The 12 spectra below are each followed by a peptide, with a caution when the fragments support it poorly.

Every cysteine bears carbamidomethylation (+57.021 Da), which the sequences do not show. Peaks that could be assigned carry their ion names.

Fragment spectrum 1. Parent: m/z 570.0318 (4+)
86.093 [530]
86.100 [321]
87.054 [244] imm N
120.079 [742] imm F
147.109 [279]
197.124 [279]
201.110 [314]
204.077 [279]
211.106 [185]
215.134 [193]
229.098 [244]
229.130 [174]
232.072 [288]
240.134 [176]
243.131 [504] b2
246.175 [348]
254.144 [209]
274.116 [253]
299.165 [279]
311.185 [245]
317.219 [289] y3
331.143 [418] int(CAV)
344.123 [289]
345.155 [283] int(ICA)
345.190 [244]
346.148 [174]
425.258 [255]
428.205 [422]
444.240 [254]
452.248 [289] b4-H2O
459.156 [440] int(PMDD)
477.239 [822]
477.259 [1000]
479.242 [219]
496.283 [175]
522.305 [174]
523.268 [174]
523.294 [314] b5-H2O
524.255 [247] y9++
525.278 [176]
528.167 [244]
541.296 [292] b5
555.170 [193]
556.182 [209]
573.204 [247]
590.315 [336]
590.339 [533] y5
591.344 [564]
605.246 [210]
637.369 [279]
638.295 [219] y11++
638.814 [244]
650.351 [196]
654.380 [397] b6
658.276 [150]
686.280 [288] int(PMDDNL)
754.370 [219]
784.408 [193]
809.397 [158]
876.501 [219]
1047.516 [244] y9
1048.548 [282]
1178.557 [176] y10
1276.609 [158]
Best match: ELLNALFSNPMDDNLICAVK
Estimated probability: 0.90
Next best: nothing close
Chemical formula: C99H161N25O32S2
Taxon: Homo sapiens

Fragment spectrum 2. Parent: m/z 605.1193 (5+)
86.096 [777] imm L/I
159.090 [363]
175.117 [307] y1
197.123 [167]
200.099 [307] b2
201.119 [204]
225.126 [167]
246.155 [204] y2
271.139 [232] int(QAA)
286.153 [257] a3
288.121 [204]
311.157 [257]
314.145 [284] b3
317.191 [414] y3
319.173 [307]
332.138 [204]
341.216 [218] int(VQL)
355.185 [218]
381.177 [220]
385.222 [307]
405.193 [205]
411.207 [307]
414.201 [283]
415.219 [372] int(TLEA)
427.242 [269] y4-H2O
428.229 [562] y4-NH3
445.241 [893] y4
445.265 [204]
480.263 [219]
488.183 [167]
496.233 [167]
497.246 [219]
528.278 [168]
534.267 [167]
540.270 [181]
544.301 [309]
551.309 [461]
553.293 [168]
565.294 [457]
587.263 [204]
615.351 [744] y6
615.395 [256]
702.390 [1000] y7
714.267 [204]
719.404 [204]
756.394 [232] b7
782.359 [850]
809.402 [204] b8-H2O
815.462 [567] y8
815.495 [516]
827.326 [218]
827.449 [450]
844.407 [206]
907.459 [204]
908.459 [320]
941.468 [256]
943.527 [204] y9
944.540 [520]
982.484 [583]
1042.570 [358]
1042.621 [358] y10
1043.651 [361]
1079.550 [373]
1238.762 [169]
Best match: AQNVTLEAILQNATSDNPVVQLSAVQAAR
Estimated probability: 0.90
Next best: nothing close
Chemical formula: C128H217N39O45
Taxon: Homo sapiens

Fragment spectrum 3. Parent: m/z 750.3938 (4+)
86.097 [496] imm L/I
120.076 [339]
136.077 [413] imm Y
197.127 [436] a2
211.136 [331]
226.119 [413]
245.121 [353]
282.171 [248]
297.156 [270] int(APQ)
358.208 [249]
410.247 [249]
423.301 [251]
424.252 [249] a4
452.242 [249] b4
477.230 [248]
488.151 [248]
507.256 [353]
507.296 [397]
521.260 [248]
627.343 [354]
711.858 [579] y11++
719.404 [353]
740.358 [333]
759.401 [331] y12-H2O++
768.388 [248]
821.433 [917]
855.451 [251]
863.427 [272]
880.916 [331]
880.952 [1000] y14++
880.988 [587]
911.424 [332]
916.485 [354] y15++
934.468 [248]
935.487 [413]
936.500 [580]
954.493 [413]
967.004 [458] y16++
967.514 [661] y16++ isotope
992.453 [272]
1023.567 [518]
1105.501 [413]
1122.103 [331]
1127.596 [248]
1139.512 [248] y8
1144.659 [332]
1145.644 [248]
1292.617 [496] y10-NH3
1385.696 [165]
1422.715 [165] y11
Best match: [-17.0265]-QLNLSAM[+15.9949]PVLTAPQLIGLYICEENRR
Estimated probability: 0.60
Next best: anything else [0.40]

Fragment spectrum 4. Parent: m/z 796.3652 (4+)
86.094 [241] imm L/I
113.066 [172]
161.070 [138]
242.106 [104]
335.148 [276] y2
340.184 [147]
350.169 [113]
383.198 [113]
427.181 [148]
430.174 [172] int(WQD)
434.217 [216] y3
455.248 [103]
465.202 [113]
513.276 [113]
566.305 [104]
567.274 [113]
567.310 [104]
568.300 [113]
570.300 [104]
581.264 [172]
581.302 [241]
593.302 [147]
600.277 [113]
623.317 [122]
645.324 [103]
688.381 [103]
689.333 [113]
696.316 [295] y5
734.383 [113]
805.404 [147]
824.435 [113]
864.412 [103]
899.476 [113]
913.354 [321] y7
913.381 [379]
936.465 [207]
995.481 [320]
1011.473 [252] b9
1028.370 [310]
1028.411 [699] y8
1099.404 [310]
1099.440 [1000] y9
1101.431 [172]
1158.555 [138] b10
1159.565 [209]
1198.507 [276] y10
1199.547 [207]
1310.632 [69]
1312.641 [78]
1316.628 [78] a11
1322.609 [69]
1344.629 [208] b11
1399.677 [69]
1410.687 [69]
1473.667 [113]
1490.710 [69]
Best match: GMEQFPHLAFWQDLGNLVADGCDFVCR
Estimated probability: 0.90
Next best: nothing close
Chemical formula: C141H204N38O41S3
Taxon: Homo sapiens

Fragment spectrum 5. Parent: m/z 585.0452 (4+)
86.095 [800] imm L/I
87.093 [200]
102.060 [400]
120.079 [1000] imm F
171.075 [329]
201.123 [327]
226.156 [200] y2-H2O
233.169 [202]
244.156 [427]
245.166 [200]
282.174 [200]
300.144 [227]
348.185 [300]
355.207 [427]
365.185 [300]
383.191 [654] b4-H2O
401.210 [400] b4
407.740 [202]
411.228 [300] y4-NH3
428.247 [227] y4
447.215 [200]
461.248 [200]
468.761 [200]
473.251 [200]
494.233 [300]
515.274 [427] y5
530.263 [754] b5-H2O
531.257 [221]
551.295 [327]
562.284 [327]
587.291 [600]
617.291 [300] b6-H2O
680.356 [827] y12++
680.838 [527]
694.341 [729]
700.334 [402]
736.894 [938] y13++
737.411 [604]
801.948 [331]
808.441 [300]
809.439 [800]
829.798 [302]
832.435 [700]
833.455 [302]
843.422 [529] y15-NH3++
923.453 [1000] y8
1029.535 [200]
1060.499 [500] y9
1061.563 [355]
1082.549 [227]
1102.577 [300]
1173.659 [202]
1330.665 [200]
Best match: ESALFSTELSVLHNFFSPSPK
Estimated probability: 0.90
Next best: nothing close
Chemical formula: C108H161N25O33
Taxon: Homo sapiens

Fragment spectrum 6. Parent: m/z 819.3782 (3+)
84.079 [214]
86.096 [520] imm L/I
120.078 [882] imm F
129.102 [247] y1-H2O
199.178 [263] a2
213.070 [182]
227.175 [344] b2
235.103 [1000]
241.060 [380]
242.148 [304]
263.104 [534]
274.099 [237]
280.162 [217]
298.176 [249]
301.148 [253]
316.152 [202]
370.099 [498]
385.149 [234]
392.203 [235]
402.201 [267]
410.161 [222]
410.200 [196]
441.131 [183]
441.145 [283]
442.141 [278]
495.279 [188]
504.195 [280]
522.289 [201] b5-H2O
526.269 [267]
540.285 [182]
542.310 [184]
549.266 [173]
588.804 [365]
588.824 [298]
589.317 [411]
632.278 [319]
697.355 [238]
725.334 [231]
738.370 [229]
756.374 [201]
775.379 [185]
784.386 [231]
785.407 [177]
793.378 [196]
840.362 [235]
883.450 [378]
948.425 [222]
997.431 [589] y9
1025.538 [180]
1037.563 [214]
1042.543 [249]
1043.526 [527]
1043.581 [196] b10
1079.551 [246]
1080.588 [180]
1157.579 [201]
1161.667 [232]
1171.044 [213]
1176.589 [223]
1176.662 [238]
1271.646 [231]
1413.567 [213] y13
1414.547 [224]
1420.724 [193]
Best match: LLEPSVGSLFGDDEDDDLFSSAK
Estimated probability: 0.60
Next best: anything else [0.40]

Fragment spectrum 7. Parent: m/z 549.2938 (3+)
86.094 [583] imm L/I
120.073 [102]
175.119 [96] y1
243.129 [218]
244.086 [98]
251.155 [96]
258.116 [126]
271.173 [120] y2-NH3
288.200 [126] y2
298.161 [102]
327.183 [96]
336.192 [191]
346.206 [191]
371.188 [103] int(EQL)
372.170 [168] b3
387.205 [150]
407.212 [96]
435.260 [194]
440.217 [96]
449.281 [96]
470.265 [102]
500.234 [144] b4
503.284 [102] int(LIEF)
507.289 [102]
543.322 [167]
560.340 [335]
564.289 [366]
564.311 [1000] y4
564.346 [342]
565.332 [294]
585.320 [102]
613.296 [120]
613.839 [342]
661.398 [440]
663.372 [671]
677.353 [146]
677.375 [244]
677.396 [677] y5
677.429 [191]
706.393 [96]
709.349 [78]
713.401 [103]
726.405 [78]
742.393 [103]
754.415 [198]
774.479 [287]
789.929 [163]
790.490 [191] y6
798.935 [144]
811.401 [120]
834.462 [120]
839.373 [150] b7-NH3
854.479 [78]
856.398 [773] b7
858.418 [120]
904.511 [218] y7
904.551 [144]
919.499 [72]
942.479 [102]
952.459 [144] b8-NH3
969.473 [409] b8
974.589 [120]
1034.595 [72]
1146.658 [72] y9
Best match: LEEQLENLIEFIR
Estimated probability: 0.99
Next best: nothing close
Chemical formula: C74H120N18O24
Taxon: Homo sapiens

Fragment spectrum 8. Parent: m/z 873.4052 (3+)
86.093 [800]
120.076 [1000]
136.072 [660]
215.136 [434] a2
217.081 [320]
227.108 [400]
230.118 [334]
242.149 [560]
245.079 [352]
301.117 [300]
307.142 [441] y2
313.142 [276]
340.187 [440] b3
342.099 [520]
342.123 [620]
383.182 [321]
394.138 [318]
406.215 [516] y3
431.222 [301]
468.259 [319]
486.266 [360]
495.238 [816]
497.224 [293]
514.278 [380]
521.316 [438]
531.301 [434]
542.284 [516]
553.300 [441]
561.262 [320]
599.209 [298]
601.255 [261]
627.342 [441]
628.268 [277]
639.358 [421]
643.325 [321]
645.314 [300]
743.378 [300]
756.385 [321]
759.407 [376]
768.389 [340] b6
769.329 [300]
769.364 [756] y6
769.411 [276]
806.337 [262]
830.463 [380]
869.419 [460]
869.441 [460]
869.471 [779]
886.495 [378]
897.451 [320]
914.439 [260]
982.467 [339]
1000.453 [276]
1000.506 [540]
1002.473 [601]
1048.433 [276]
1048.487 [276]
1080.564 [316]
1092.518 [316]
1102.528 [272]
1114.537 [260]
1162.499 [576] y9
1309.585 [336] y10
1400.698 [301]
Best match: ELPELWLGQNEFDFMTDFVCK
Estimated probability: 0.90
Next best: nothing close
Chemical formula: C120H172N26O36S2
Taxon: Homo sapiens

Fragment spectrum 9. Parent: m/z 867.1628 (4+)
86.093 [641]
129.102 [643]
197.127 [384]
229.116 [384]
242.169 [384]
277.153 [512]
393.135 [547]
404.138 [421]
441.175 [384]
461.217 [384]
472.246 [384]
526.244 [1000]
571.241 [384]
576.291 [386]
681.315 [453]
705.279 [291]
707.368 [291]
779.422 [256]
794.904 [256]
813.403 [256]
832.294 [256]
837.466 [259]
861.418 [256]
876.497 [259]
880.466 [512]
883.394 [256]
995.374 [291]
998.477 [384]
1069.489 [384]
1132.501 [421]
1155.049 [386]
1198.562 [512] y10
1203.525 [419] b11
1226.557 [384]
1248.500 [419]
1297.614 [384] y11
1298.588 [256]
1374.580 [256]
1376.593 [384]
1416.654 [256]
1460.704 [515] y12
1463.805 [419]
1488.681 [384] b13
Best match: TVENNPQDFTGWVYLLQYVEQENHLMAAR
Estimated probability: 0.60
Next best: anything else [0.40]

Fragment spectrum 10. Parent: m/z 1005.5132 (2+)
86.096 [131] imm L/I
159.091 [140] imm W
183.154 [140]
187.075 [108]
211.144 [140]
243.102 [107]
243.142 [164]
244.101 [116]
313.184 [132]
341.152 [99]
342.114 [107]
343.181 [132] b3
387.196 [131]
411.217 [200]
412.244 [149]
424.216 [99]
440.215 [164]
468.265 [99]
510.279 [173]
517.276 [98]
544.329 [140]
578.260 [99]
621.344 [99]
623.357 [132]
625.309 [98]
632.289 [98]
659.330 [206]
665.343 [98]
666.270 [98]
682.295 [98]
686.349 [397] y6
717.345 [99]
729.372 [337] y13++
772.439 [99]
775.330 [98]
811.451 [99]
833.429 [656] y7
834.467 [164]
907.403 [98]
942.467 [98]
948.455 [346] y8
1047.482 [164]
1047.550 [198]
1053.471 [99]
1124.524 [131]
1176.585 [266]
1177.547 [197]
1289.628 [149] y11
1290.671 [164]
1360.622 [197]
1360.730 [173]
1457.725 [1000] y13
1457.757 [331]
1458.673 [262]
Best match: VGWPLPAIEVDFPEGIDR
Estimated probability: 0.90
Next best: nothing close
Chemical formula: C94H140N22O27
Taxon: Homo sapiens

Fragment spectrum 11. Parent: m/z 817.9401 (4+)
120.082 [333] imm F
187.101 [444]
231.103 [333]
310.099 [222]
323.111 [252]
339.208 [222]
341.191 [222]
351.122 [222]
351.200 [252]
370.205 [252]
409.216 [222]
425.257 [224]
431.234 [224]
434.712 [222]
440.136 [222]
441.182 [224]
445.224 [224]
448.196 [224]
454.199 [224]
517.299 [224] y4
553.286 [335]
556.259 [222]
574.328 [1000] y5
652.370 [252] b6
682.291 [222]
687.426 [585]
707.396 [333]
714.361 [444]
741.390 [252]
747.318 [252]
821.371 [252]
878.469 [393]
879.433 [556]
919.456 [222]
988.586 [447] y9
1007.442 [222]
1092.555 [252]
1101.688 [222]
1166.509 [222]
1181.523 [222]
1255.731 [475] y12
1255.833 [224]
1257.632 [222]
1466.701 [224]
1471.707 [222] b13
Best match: VDPQLVDGHLSYFLGAIGMPGLTSLIGIQEK
Estimated probability: 0.60
Next best: anything else [0.40]

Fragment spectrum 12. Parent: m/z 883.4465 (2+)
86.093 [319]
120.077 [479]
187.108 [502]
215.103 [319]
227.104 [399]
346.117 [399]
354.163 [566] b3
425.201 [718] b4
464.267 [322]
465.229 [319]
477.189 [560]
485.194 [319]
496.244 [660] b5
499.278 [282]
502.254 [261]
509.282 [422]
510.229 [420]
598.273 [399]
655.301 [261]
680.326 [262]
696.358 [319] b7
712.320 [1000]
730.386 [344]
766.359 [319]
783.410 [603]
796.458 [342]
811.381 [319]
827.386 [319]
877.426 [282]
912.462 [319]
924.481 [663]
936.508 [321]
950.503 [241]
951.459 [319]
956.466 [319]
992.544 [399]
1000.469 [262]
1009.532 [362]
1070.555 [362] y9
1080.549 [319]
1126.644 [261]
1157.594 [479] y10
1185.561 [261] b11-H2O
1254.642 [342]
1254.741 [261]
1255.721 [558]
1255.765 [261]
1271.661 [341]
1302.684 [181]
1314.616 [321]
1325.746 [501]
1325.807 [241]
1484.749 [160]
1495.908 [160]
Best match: [-17.0265]-QELAAISYETNVLGFK
Estimated probability: 0.90
Next best: nothing close
Chemical formula: C81H124N18O26
Taxon: Homo sapiens

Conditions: Sample from Homo sapiens. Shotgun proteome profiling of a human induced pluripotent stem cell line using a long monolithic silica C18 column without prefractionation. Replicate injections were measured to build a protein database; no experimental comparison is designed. Tryptic peptides from 4 µg cell lysate, injected onto 2 m monolithic silica C18 capillary column (100 µm i.d.), 8 h gradient at 500 nL/min, TripleTOF 5600. Digestion enzyme: trypsin. Mass spectrometer used: TripleTOF 5600.